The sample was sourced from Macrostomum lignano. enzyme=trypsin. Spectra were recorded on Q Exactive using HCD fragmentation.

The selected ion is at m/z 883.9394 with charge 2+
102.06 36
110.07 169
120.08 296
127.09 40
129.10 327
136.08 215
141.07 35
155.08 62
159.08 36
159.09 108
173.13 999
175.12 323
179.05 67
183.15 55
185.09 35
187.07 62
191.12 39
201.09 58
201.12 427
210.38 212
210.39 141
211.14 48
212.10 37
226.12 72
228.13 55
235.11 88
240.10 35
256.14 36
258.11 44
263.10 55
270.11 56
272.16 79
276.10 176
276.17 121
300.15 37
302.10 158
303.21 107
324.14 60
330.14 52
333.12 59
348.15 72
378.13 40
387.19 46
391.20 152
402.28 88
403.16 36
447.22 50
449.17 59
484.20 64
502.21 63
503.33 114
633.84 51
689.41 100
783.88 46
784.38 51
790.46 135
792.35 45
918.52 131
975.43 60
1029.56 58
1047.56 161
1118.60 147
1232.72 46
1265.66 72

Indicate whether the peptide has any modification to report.
No reportable modification.

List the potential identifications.
SLADDFAEQTWTVKR (prob. 99%)

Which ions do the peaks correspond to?
175.12: y_1+
303.21: y_2+
402.28: y_3+
503.33: y_4+
689.41: y_5+
790.46: y_6+
918.52: y_7+
1047.56: y_8+
1118.60: y_9+
1265.66: y_10+
783.88: y_13++
201.12: b_2+
272.16: b_3+
387.19: b_4+
502.21: b_5+
484.20: b_5-H2O+
173.13: a_2+
159.08: AD-CO internal
187.07: AD internal
201.09: AE internal
235.11: DF-CO internal
240.10: EQ-H2O internal
258.11: EQ internal
263.10: DF internal
300.15: LAD internal
302.10: ADD internal
330.14: FAE-H2O internal
348.15: FAE internal
378.13: DDF internal
449.17: ADDF internal
102.06: immonium E
120.08: immonium F
159.09: immonium W
784.38: y_13++ 13C

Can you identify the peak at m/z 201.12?
Identity of m/z 201.12: b_2+ - the first 2 residues (SL), charge 1+.

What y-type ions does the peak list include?
y1, y2, y3, y4, y5, y6, y7, y8, y9, y10 and y13.